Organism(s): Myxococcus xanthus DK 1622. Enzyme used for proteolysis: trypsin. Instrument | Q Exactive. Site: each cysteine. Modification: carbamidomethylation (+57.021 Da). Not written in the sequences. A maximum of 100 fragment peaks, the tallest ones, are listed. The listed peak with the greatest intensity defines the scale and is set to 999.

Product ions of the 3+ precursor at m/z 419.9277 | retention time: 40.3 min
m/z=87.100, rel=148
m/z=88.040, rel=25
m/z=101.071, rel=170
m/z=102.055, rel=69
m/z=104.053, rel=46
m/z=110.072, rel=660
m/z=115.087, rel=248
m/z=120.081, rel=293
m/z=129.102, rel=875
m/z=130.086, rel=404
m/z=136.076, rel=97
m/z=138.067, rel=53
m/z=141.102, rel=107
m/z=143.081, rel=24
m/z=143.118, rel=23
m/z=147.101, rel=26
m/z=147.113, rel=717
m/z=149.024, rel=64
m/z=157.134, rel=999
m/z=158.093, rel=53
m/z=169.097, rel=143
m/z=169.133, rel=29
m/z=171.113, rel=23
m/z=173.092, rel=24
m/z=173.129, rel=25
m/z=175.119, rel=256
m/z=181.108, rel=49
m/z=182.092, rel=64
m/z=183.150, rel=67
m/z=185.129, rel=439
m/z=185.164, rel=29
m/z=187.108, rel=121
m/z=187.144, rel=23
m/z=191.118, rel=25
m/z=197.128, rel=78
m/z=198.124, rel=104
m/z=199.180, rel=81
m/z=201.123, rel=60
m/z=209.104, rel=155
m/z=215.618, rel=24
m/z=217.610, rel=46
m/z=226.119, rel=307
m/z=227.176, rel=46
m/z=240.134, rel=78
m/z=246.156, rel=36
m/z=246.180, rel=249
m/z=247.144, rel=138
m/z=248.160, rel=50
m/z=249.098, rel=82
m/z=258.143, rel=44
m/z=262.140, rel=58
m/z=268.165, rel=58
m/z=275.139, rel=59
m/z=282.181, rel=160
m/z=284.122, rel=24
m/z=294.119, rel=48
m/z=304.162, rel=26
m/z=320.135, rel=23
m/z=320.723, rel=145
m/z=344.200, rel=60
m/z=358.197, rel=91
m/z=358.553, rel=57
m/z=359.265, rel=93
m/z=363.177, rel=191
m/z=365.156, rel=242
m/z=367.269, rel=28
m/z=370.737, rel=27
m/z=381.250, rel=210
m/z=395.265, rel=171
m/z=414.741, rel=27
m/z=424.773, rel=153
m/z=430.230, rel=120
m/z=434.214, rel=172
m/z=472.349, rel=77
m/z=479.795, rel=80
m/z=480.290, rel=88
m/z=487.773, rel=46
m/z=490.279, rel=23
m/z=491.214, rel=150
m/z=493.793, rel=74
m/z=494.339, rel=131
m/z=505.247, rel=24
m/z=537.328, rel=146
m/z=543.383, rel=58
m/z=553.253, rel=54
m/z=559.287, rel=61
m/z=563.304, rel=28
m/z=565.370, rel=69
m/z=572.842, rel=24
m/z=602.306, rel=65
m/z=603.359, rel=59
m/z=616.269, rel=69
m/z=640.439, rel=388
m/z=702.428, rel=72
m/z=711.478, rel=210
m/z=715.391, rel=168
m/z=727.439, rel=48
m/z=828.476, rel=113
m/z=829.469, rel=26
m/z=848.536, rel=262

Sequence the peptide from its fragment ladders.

The 3+ precursor ion, m/z 419.9277, has neutral mass 1256.761 Da.

The y-ion series, read from the C-terminus, with a start of 19.018 (water plus a proton):
y1 147.113: +128.095 = K
y2 246.180: +99.067 = V
y3 359.265: +113.085 = L/I
y4 472.349: +113.084 = L/I
y5 543.383: +71.034 = A
y6 640.439: +97.056 = P
y7 711.478: +71.039 = A
y8 848.536: +137.058 = H
Remaining mass between the last y ion and MH+: 409.23 = a gap that this step does not resolve

b series, read from the N-terminus, beginning at a proton (1.007):
b2 185.129: +184.122 = tentatively A + L/I, order unknown
b3 282.181: +97.052 = P
b? 715.391: +433.210 = a gap that this step does not resolve

The complement of y 848.536 lies 128.06 from b 282.181: Q

That gives [184.122]PQHAPALLVK; these steps do not settle the rest. Mass does not tell L from I, so L stands for either.

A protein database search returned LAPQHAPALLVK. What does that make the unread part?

184.122: LA, 184.121 by calculation
Peptide mass: 1256.760 Da (calculated).

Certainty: confident
Interpreted peaks:
immonium Q 101.071
immonium H 110.072
y_1-H2O 129.102
y_1-NH3 130.086
internal AP-CO 141.102
y_1 147.113
a_2 157.134
internal AP 169.097
internal HA-CO 181.108
b_2 185.129
internal PQ-CO 198.124
internal LL-CO 199.180
internal HA 209.104
internal PQ 226.119
internal LL 227.176
internal APA 240.134
y_2 246.180
b_3 282.181
y_6^2 320.723
b_7^2 358.197
y_10^3 358.553
y_3 359.265
internal PQH 363.177
internal PALL 395.265
y_8^2 424.773
internal APQH 434.214
y_4 472.349
y_9-NH3^2 480.290
y_10^2 537.328
y_5 543.383
y_11^2 572.842
internal PQHAPA 602.306
y_6 640.439
y_7 711.478
b_7 715.391
y_8 848.536